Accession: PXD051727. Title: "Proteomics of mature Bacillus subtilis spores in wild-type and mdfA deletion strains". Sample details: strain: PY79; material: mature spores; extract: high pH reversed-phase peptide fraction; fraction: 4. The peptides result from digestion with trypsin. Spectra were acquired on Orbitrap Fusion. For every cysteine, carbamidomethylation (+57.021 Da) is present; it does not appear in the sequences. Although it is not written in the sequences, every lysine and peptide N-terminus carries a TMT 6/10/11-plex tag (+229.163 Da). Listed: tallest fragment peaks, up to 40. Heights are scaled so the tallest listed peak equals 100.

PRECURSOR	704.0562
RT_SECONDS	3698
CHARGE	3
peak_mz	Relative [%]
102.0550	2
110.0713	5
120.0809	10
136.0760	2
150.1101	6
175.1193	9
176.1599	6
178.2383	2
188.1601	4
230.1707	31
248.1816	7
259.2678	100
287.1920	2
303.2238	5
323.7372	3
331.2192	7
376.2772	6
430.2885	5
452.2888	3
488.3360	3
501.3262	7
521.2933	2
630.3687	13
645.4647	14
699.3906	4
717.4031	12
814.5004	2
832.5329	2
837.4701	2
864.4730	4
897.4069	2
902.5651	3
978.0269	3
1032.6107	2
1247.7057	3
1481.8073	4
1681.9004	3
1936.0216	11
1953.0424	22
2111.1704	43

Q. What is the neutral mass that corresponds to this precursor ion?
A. It is 2109.147 Da, since (m/z − 1.00728) × 3 gives that value.

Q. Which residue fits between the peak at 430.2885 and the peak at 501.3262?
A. They sit 71.0377 apart, and that matches alanine (A) (residue mass 71.0371).

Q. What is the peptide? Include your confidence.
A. TVAESFSQEAADKLR
P(correct): 99%
Close rivals: none

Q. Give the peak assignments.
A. immonium E (102.0550), immonium F (120.0809), y1 (175.1193), tag ion (230.1707), a1 (303.2238), b1 (331.2192), b2 (430.2885), b3 (501.3262), b4 (630.3687), y3 (645.4647), b5-H2O (699.3906), b5 (717.4031), y5-NH3 (814.5004), b6 (864.4730), y6 (902.5651)

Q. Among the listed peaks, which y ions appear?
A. y1, y3 and y6.